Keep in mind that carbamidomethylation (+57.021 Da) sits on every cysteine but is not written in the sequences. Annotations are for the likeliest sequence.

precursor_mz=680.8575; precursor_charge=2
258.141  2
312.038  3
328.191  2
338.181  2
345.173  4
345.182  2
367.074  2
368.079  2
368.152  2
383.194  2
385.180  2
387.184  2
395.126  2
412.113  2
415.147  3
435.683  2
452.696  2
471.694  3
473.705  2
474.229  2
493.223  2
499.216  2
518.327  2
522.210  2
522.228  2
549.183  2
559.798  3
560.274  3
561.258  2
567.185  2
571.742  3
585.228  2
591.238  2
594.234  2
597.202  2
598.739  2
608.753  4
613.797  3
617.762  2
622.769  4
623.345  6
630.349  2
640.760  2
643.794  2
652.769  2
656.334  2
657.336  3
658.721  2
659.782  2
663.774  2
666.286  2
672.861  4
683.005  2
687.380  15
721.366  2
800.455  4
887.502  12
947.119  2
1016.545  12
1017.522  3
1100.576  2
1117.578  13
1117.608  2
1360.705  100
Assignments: 630.349 [y5], 687.380 [y6], 800.455 [y7], 887.502 [y8], 1016.545 [y9], 1117.578 [y10], 623.345 [y11^2], 345.173 [b3], 561.258 [b5], 1100.576 [y10-NH3], 656.334 [b6-H2O], 1360.705 [precursor]
Rank 1: DKTESLGNDLIR
ID confidence: near certain, 99%
Other candidates: n/a
Modifications: none | Theoretical neutral mass: 1359.6994 Da | Explained intensity: 59% | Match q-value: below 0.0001

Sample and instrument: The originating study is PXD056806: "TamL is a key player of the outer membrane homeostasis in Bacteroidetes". Sample source (organism): Flavobacterium johnsoniae. Conditions of this sample: medium: CYE medium. Cleavage enzyme: trypsin. The measurements were made on timsTOF Pro.